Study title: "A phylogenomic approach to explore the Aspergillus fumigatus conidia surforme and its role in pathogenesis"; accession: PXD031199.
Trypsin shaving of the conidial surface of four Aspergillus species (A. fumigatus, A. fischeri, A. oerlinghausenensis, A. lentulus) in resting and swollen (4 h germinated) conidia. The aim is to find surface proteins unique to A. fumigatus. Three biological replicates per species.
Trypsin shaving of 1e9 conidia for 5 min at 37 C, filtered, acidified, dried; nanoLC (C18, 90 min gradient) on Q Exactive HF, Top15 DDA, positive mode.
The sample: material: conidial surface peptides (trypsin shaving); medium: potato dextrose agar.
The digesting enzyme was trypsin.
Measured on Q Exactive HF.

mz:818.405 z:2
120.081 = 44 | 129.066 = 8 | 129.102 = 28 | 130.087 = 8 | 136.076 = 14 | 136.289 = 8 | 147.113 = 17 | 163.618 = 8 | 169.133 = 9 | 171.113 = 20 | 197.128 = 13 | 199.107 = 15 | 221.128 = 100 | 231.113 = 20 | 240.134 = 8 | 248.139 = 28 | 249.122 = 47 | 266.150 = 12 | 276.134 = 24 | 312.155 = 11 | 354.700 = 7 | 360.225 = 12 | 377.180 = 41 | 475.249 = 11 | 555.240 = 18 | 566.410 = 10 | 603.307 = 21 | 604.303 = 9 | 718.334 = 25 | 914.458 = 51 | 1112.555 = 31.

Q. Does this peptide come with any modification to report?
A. Nope.

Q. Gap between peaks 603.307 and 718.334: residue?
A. It works out to 115.027, which fits aspartate (D) (residue mass 115.027).

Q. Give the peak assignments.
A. F immonium 120.081; y1-H2O 129.102; y1-NH3 130.087; y1 147.113; PV-CO internal 169.133; PT-CO internal 171.113; PV internal 197.128; PT internal 199.107; a2 221.128; b2-H2O 231.113; FQ-CO internal 248.139; b2 249.122; FQ internal 276.134; PVD internal 312.155; y3 360.225; b3 377.180; y4 475.249; PVDQD internal 555.240; y5 603.307; y6 718.334; y8 914.458; y10 1112.555

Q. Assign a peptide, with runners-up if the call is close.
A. TFQFPTPVDQDNVK (high, 99%)